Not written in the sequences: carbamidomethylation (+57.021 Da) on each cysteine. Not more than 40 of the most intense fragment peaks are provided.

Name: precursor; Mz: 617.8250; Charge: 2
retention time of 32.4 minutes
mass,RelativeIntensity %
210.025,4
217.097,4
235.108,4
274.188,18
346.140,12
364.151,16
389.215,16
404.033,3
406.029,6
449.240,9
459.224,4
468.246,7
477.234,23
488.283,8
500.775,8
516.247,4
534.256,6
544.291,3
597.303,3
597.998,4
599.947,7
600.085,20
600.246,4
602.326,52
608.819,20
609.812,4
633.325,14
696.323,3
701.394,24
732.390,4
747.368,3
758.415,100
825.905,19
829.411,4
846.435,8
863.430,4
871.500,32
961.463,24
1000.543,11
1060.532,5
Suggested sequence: FSELGVNVDVR
How sure: very strong, 99%
Runners-up: none close
Modifications: none; Elemental formula: C54H87N15O18; Mass error: +0.1 ppm; Explained intensity: 83%; Source protein: UDP-N-acetylglucosamine 1-carboxyvinyltransferase 2 (murA2, P65456); Species: Staphylococcus aureus
Fragment matches: 217.10 -> b2-H2O, 235.11 -> b2, 274.19 -> y2, 346.14 -> b3-H2O, 364.15 -> b3, 389.22 -> y3, 449.24 -> a4, 459.22 -> b4-H2O, 477.23 -> b4, 488.28 -> y4, 500.78 -> y9²⁺, 516.25 -> b5-H2O, 534.26 -> b5, 544.29 -> y10²⁺, 602.33 -> y5, 608.82 -> p-H2O²⁺, 633.33 -> b6, 701.39 -> y6, 747.37 -> b7, 758.42 -> y7, 829.41 -> b8-NH3, 846.44 -> b8, 871.50 -> y8, 961.46 -> b9, 1000.54 -> y9, 1060.53 -> b10

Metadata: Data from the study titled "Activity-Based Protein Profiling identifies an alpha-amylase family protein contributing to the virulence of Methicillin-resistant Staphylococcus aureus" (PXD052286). organism=Staphylococcus aureus. The sample: strain: USA300 JE2; material: cells; medium: tryptic soy agar with 100 mM MgCl2; time: 24 h growth; extract: streptavidin enrichment of probe-labelled proteins. Digestion: trypsin. Spectra were acquired by CID fragmentation; the instrument was LTQ Orbitrap.